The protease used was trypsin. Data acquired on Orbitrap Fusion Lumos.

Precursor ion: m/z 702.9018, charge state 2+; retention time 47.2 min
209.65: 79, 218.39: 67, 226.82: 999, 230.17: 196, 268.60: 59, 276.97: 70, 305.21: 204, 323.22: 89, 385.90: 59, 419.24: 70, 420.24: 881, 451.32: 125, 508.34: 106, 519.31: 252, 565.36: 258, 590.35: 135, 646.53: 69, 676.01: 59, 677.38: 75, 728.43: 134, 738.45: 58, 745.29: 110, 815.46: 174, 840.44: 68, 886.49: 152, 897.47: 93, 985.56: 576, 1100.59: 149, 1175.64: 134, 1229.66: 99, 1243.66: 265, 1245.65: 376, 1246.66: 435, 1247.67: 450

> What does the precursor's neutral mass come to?
Subtract 1.00728 from the m/z and multiply the result by 2: 1403.789 Da.

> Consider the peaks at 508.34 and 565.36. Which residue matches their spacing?
The difference is 57.02, which corresponds to glycine (G), residue mass 57.02.

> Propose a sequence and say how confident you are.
{"[+304.2071]-N[+0.9840]VASYGGK[+304.2071]": 0.99}

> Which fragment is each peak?
420.24 b1 | 985.56 y7 | 565.36 y3 | 519.31 b2 | 305.21 tag ion | 815.46 y5 | 886.49 y6 | 590.35 b3 | 728.43 y4 | 451.32 y1 | 508.34 y2 | 897.47 b6 | 677.38 b4 | 840.44 b5

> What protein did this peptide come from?
Outer membrane protein beta-barrel domain-containing protein (Bd3340, Q6MI35), residues 21 to 28.

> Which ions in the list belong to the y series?
y1, y2, y3, y4, y5, y6 and y7.

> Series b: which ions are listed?
b1, b2, b3, b4, b5 and b6.